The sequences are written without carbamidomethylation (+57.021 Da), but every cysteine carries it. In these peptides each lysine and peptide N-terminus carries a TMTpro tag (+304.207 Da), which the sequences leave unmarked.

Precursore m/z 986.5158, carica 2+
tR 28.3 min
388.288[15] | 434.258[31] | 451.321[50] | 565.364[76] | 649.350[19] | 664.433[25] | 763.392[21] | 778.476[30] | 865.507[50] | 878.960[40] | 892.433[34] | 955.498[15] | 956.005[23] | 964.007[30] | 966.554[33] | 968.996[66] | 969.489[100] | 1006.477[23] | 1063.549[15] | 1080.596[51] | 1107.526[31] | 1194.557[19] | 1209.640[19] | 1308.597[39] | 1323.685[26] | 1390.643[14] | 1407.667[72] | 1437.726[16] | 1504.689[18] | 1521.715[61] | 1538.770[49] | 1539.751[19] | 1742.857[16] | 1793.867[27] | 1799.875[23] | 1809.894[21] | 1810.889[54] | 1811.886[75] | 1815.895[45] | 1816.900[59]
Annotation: y1 +K 451.321, y2 +N 565.364, y3 +V 664.433, y4 +N 778.476, y5 +S 865.507, y6 +T 966.554, y7 +N 1080.596, y8 +E 1209.640, y9 +N 1323.685, y10 +N 1437.726, y11 +T 1538.770, b1 +E 434.258, b3 +TN 649.350, b4 +N 763.392, b5 +E 892.433, b6 +N 1006.477, b7 +T 1107.526, b8 +S 1194.557, b9 +N 1308.597, b10 +V 1407.667, b11 +N 1521.715, b10-NH3 1390.643, b11-NH3 1504.689
Candidate: ETNNENTSNVNK [99%]
Mods: only the fixed ones; Mass error: +0.8 ppm; Intensity explained: 56%; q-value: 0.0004; Taxon: Plasmodium falciparum; Observed mass: 1971.017 Da

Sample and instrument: Sample: Plasmodium falciparum 3D7. Recorded for this sample: strain: 3D7; material: schizonts; treatment: compound 2 for 2 h then washout for 15 min; extract: phosphopeptides (SMOAC TiO2 and Fe-NTA), high pH reversed-phase fraction; tmt mix: PKG-GFP control, pkg T695A and pkg T695E lines (rapamycin treated), 3 biological x 2 technical replicates; fraction: 4. The proteins had been digested by trypsin. Instrument: Orbitrap Eclipse (fragmentation by CID).